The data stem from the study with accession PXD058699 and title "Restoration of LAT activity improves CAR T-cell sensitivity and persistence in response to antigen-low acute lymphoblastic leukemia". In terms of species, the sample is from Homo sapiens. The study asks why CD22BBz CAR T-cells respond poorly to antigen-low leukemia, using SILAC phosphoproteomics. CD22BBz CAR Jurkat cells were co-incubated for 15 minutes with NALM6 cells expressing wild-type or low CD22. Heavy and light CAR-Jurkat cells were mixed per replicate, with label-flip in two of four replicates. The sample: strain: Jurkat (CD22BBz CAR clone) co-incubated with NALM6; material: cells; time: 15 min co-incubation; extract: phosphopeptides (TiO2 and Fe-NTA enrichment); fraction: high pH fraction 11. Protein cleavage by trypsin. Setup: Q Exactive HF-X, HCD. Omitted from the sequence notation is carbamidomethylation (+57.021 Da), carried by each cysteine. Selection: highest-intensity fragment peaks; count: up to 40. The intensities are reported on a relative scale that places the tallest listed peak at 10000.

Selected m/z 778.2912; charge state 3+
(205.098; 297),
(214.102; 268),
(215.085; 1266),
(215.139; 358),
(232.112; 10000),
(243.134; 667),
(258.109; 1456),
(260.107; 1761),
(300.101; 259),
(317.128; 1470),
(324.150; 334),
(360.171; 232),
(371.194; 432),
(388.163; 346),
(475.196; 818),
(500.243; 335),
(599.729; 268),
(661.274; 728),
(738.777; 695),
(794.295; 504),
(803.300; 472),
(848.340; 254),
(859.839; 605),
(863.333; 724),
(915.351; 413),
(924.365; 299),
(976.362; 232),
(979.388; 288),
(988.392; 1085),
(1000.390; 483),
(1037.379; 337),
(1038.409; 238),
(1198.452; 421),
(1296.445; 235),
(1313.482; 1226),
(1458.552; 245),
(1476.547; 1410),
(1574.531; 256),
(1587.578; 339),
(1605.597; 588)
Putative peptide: CVGAELEYDS(+79.97)EHSDWHGFD
Assignment confidence: very high, 99%
Modifications: phosphorylation on S10
Chemical formula: C97H130N25O39PS
Calculated mass: 2331.8416 Da
Precursor mass error: +4.4 ppm
Share of listed intensity explained: 85%
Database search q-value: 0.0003
Source protein: Adipose-secreted signaling protein (ADISSP, Q9GZN8)
Organism: Homo sapiens
Neutral mass: 2331.852 Da
Annotation: GF internal at 205.098, EL-CO internal at 215.139, a2 at 232.112, EL internal at 243.134, GAE internal at 258.109, b2 at 260.107, b3 at 317.128, a4 at 360.171, GAEL internal at 371.194, b4 at 388.163, y4 at 475.196, y10-H3PO4²⁺ at 599.729, y5 at 661.274, y12-H3PO4²⁺ at 738.777, y13-H3PO4²⁺ at 803.300, y14-H3PO4²⁺ at 859.839, y7 at 863.333, y15-H3PO4²⁺ at 924.365, y17-H3PO4²⁺ at 988.392, y8 at 1000.390, y17²⁺ at 1037.379, y10-H3PO4 at 1198.452, y10 at 1296.445, y11-H3PO4 at 1313.482, y12-H3PO4 at 1476.547, y12 at 1574.531, y13-H3PO4 at 1605.597